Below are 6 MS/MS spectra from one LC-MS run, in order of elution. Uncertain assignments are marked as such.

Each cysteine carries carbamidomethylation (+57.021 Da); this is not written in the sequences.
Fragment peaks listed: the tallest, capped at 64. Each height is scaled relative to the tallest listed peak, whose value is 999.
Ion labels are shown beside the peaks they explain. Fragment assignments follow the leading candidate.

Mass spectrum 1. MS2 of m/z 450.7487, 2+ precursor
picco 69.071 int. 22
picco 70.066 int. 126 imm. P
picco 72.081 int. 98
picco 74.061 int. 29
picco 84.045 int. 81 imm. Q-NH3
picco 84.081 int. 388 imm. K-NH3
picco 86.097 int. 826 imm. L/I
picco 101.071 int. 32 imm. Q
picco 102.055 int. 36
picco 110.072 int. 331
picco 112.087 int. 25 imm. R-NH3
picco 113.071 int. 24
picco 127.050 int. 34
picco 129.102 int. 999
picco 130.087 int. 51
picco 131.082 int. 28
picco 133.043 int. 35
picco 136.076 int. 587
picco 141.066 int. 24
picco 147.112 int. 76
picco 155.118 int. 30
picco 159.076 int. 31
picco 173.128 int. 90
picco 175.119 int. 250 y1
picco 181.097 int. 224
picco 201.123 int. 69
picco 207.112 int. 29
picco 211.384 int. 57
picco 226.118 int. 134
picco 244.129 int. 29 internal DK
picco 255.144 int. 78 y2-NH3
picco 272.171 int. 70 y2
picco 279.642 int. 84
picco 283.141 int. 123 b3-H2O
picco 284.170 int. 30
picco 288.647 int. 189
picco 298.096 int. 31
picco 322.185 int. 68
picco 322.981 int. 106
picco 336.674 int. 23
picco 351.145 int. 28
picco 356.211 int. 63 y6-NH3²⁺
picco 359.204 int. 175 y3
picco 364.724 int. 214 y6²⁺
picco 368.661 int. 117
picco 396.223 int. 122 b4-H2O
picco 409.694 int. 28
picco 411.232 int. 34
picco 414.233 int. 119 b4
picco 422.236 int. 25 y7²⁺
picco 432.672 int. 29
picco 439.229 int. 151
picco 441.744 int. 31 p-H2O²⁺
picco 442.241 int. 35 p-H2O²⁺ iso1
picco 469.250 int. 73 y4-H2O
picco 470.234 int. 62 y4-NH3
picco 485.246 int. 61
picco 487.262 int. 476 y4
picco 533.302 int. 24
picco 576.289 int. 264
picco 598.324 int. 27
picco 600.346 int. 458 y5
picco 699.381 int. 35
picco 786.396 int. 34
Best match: GDKLQSPR
Estimated confidence: 99%
PTMs: none
Precursor mass error: +0.4 ppm
Intensity explained: 47%
Order not shown by the fragments: none

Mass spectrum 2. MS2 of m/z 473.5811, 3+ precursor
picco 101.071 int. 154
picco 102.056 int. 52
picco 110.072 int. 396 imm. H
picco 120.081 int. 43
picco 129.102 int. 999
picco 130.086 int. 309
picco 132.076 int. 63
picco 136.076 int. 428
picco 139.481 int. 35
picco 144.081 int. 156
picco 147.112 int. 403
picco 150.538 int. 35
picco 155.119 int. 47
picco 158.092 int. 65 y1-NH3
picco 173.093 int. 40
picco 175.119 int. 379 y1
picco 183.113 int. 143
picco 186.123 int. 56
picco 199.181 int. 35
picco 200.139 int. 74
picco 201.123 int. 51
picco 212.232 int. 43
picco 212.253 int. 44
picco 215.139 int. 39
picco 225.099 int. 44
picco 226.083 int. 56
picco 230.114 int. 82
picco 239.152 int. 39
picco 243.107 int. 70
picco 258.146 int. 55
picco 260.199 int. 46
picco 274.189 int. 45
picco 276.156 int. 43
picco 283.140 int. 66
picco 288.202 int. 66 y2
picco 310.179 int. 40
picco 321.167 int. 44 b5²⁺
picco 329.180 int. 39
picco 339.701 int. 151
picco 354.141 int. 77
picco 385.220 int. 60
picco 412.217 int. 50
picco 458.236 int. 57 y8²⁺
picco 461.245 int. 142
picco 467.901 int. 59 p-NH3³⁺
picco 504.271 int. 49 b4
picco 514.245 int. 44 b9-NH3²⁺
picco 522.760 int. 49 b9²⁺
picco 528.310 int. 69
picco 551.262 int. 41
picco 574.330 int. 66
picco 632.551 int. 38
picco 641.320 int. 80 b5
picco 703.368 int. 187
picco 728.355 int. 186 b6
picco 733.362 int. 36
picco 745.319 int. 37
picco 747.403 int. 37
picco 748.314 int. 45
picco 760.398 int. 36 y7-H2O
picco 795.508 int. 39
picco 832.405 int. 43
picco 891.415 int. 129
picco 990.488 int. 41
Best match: MKMLHSTNTSIR
Estimated confidence: 55%
Other possibilities: something else 45%

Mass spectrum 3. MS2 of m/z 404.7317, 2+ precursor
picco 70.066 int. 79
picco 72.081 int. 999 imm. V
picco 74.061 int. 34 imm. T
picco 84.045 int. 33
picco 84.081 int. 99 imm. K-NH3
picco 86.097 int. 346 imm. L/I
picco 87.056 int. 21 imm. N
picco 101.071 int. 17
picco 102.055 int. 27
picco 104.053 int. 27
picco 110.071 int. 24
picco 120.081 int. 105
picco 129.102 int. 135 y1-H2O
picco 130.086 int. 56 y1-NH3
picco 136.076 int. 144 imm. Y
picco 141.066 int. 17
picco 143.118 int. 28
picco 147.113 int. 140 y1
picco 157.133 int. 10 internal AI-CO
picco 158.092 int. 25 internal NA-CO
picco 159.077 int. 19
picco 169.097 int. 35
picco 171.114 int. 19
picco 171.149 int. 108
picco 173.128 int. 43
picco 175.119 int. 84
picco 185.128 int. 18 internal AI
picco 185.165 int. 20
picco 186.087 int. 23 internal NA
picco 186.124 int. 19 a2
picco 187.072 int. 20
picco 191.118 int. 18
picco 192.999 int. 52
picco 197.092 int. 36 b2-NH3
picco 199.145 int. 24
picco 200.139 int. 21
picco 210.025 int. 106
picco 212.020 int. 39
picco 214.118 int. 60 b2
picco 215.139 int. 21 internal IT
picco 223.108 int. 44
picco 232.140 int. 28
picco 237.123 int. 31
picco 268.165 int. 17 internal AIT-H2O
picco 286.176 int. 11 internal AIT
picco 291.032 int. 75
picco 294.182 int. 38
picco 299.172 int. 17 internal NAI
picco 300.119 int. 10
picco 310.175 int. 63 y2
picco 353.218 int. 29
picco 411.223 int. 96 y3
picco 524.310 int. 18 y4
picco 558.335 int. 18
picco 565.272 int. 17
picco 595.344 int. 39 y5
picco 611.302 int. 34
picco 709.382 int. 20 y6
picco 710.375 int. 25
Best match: VNAITYK
Estimated confidence: 95%
PTMs: none
Precursor mass error: -0.3 ppm
Intensity explained: 65%
Order not shown by the fragments: none

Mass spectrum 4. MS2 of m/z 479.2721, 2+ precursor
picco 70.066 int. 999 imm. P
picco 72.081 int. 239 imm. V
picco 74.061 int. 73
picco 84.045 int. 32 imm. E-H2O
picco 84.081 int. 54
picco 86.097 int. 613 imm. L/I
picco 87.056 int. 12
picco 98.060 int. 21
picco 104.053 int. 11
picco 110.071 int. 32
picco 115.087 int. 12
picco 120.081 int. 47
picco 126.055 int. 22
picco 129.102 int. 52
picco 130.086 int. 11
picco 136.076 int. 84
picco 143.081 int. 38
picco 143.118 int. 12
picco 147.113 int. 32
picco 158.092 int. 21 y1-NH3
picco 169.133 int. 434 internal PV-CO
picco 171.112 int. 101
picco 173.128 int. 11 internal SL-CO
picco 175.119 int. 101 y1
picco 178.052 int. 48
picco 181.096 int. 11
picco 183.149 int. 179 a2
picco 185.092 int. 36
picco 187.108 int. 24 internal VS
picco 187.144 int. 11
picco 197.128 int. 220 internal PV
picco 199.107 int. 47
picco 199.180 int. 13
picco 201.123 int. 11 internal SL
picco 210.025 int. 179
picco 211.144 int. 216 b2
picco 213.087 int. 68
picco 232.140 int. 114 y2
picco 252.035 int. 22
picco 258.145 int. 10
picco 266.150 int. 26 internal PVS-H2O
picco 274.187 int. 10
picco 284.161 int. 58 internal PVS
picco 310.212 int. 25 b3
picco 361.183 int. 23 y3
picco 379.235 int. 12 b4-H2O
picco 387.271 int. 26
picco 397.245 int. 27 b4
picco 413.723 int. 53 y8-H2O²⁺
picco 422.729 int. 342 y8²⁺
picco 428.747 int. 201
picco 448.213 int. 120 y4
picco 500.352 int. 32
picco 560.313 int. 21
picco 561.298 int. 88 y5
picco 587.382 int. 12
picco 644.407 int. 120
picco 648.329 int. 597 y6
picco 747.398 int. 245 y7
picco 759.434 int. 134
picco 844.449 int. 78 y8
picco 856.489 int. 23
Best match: LPVSLSEGR
Estimated confidence: 98%
PTMs: none
Precursor mass error: +0.6 ppm
Intensity explained: 75%
Order not shown by the fragments: none
Probably mixed in: TPDGSLLVR, charge 2, m/z 479.27; its peaks: b2 199.11, y2 274.19, y3 387.27, y4 500.35, y5 587.38, y6 644.41, y7 759.43, y8 856.49

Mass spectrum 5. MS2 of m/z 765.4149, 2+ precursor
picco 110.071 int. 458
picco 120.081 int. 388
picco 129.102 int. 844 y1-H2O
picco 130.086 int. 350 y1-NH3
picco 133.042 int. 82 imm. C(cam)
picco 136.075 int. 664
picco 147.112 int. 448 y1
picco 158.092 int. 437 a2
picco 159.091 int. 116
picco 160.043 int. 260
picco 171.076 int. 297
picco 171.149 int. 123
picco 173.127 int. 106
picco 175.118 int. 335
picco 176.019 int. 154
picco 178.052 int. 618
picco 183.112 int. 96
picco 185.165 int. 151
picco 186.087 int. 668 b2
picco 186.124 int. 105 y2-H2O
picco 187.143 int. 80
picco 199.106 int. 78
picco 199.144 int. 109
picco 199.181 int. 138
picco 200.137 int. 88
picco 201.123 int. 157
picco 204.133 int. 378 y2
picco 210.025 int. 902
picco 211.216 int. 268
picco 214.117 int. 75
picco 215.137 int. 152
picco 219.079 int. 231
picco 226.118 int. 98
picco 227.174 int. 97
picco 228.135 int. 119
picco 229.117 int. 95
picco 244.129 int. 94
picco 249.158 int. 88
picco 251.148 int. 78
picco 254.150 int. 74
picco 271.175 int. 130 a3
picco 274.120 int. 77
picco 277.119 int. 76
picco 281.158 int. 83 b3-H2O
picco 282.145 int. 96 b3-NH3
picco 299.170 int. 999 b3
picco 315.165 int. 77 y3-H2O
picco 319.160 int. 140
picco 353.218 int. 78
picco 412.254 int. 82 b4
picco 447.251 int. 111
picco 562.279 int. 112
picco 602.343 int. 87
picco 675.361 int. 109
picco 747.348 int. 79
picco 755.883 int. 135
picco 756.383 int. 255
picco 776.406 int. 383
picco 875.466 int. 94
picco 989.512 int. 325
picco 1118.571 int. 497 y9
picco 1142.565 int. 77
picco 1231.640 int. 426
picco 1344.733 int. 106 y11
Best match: NALIEAIRRCEGK
Estimated confidence: 95%
PTMs: only the fixed ones
Precursor mass error: +0.6 ppm
Intensity explained: 37%
Order not shown by the fragments: N1-A2, E5-E11

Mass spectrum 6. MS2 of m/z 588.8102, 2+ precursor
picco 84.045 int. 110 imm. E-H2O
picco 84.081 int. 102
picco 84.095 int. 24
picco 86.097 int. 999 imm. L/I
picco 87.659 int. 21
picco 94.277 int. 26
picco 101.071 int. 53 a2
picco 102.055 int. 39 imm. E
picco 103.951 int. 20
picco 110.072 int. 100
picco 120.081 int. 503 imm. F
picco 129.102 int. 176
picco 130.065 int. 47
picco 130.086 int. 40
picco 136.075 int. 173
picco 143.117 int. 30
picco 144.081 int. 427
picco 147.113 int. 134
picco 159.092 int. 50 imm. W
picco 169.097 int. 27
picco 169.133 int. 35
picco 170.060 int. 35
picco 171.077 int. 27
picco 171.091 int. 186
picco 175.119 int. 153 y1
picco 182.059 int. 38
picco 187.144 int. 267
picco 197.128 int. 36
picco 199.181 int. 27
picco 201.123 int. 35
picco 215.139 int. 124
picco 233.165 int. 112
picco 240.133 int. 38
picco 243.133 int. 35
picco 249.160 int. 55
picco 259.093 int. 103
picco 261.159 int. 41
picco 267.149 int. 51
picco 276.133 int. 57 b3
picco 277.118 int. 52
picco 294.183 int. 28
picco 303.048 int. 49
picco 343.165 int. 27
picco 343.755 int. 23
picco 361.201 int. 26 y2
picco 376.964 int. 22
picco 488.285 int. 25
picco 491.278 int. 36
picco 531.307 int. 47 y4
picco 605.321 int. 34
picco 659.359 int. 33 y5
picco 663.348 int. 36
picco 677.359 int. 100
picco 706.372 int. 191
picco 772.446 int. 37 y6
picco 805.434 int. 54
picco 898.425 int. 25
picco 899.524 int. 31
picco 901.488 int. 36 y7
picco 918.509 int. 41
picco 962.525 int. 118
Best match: AGFELQLGWR
Estimated confidence: 65%
Other possibilities: something else 35%

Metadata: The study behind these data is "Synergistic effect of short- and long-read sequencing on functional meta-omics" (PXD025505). Recorded for this sample: organism: human gut metagenome; material: feces; clinical group: healthy; extract: protein fraction from sequential DNA/RNA/protein extraction, in-gel tryptic digest. Digestion was done with trypsin. Acquisition was done on Q Exactive HF.